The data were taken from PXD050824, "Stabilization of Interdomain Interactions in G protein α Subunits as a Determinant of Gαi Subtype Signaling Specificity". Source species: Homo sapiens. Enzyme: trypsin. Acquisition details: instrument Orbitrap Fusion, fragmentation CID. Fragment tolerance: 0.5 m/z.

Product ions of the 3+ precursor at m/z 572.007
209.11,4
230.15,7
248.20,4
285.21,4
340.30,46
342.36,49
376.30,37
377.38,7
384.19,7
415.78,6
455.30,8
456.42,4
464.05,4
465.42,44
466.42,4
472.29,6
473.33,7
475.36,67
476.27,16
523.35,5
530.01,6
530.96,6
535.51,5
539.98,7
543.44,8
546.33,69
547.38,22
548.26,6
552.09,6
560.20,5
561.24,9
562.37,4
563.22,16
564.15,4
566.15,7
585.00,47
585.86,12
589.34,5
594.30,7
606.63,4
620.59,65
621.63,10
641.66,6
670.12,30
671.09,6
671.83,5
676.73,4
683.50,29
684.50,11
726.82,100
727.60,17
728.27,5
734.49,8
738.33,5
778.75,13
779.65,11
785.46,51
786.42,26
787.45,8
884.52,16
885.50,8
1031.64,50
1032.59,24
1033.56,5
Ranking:
- [+229.1629]-QNVVDVFHAVK[+229.1629]: confident
Mods: a TMT 6/10/11-plex tag on the N-terminus and a TMT 6/10/11-plex tag on K11
Formula: C73[13C]8H130N18[15N]2O20
Bonds covered: 7 of 10
Interpreted peaks:
  376.30 y1
  475.36 y2
  546.33 y3
  683.50 y4
  342.36 y4++
  415.78 y5++
  465.42 y6++
  472.29 b2
  785.46 b5
  884.52 b6
  1031.64 b7
  585.00 b8++
  620.59 b9++
  670.12 b10++
  455.30 b2-NH3
  384.19 b5-H2O++
  543.44 a3
  377.38 y1 isotope
  476.27 y2 isotope
  547.38 y3 isotope
  684.50 y4 isotope
  786.42 b5 isotope
  885.50 b6 isotope
  1032.59 b7 isotope